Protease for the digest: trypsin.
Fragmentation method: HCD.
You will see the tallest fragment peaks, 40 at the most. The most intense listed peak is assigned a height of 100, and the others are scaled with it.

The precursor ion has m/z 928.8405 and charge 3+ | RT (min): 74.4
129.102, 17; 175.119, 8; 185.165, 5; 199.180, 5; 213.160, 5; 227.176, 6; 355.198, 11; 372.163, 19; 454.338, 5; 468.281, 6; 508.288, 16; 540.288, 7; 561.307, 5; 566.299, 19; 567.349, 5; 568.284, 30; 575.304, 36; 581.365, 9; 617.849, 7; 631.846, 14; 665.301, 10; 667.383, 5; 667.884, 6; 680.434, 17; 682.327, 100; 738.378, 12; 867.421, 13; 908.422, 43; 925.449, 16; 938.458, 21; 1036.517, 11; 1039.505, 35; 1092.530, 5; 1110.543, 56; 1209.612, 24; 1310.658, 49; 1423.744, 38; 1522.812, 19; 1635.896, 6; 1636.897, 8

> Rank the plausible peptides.
* [Carbamyl]-GRDPVNPEKLLVITVATAETEGYLR, probability 99%

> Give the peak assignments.
y1 at 175.119, y4 at 508.288, y6 at 738.378, y7 at 867.421, y8 at 938.458, y9 at 1039.505, y10 at 1110.543, y11 at 1209.612, y12 at 1310.658, y13 at 1423.744, y14 at 1522.812, y15 at 1635.896, b3 at 372.163, b5 at 568.284, b6 at 682.327, b8 at 908.422, b9 at 1036.517, b10²⁺ at 575.304, b11²⁺ at 631.846, y10-H2O at 1092.530, b6-NH3 at 665.301, b10-H2O²⁺ at 566.299, a5 at 540.288, LV-CO internal at 185.165, LL-CO internal at 199.180, LV internal at 213.160, LL internal at 227.176, PEK internal at 355.198, KLLV internal at 454.338, PEKL internal at 468.281, PEKLL internal at 581.365, PEKLLV internal at 680.434, y15 13C at 1636.897

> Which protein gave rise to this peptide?
Multifunctional procollagen lysine hydroxylase and glycosyltransferase LH3 (PLOD3, O60568), residues 30 to 54.